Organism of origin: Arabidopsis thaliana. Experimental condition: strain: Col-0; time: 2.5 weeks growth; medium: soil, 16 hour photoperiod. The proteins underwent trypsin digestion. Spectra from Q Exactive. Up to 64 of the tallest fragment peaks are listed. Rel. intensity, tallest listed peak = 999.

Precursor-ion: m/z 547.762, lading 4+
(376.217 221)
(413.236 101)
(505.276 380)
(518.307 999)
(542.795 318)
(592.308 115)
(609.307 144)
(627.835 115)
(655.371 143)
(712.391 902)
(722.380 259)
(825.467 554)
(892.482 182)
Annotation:
- 518.307: y4
- 655.371: y5
- 712.391: y6
- 825.467: y7
- 413.236: y7^2+
- 542.795: y9^2+
- 627.835: y11^2+
- 609.307: y17^3+
Peptide: AGSM[+15.9949]DNGDGIAVGW[+15.9949]LGHPVFR
Match probability: 0.40
Other possibilities: another sequence or form - 0.60
Neutral mass: 2187.019 Da